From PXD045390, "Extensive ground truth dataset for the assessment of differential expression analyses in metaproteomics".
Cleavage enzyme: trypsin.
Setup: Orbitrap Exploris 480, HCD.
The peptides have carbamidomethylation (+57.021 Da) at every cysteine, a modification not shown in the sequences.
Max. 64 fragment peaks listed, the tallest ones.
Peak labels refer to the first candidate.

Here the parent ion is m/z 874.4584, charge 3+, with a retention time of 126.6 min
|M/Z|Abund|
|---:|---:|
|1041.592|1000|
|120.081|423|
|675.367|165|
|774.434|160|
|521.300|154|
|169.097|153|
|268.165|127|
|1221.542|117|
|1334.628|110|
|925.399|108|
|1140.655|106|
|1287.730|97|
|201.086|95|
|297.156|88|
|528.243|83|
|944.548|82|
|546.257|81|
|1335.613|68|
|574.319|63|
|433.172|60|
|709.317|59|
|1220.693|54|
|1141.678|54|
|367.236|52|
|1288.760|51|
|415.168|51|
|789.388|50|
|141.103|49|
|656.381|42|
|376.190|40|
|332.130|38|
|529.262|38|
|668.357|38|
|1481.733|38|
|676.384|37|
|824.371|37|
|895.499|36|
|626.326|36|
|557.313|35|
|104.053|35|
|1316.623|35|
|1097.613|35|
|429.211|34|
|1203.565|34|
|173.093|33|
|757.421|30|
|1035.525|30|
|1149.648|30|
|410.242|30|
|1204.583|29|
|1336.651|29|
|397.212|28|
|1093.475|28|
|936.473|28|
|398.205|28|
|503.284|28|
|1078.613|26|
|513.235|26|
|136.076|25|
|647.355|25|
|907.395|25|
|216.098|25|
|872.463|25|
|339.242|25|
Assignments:
503.284: y4
574.319: y5 +A
675.367: y6 +T
774.434: y7 +V
944.548: y9 +AV
1041.592: y10 +P
521.300: y10++
1140.655: y11 +V
1287.730: y12 +F
201.086: b2 +AE
332.130: b3 +M
433.172: b4 +T
546.257: b5 +L
709.317: b6 +Y
925.399: b8 +DT
1093.475: b10 +PA
1221.542: b11 +Q
1334.628: b12 +L
415.168: b4-H2O
528.243: b5-H2O
907.395: b8-H2O
1316.623: b12-H2O
173.093: a2
141.103: int(PA-CO)
169.097: int(PA)
268.165: int(VPA)
297.156: int(PAQ)
367.236: int(VPAV)
398.205: int(TPAQ)
410.242: int(PAQL)
104.053: imm M
120.081: imm F
136.076: imm Y
Proposed peptide: AEMTLYDTPAQLFVPAVVTAENLK (confidence 99%)
Elemental formula: C119H189N27O37S; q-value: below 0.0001; Measured neutral mass: 2620.353 Da